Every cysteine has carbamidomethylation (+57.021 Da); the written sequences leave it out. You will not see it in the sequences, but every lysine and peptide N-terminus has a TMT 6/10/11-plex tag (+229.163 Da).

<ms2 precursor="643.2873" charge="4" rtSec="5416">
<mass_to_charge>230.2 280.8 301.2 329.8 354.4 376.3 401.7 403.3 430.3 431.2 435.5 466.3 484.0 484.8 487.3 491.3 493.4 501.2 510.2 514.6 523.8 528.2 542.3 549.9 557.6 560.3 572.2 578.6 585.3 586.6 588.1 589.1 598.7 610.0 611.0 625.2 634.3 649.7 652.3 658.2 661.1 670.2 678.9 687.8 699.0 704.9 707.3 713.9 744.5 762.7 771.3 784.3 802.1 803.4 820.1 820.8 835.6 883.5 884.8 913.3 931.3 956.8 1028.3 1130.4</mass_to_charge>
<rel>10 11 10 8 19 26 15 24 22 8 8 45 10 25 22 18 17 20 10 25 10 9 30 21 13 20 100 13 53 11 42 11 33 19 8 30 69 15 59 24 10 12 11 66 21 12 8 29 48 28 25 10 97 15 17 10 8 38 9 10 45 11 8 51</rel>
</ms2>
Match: AEGEWEDQEALDYFS[Phospho]DK (firm, 99%)
PTMs: phosphorylation on S15
Molecular formula: C105[13C]8H163N22[15N]2O42P
Calculated mass: 2569.1303 Da
Share of listed intensity explained: 67%
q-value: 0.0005
Order not shown by the fragments: E4-W5
Fragment assignments:
m/z 280.8: y3-H3PO4²⁺
m/z 301.2: b1
m/z 329.8: y3²⁺
m/z 354.4: y4-H3PO4²⁺
m/z 376.3: y1
m/z 403.3: y4²⁺
m/z 430.3: b2
m/z 431.2: b2 isotope
m/z 484.8: y5²⁺
m/z 487.3: b3
m/z 491.3: y2
m/z 493.4: y6-H3PO4²⁺
m/z 542.3: y6²⁺
m/z 549.9: y7-H3PO4²⁺
m/z 560.3: y3-H3PO4
m/z 585.3: y8-H3PO4²⁺
m/z 588.1: b8²⁺
m/z 598.7: y7²⁺
m/z 634.3: y8²⁺
m/z 652.3: b9²⁺
m/z 658.2: y3
m/z 678.9: b10-H2O²⁺
m/z 687.8: b10²⁺
m/z 699.0: y9²⁺
m/z 707.3: y4-H3PO4
m/z 713.9: y10-H3PO4²⁺
m/z 744.5: b11²⁺
m/z 762.7: y10²⁺
m/z 771.3: y11-H3PO4²⁺
m/z 784.3: b5-H2O
m/z 802.1: b12²⁺
m/z 820.8: y11²⁺
m/z 883.5: b13²⁺
m/z 884.8: y12²⁺
m/z 913.3: b6-H2O
m/z 931.3: b6
m/z 956.8: b14²⁺
m/z 1028.3: b7-H2O

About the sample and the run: The sample under study is from Homo sapiens. Conditions of this sample: strain: HEK293T; material: cells; extract: phosphopeptide enrichment (Fe-NTA); fraction: 2. Peptides were produced with trypsin as the protease. These are CID spectra acquired on Orbitrap Fusion Lumos. MS2 resolution: low (0.5 m/z tolerance).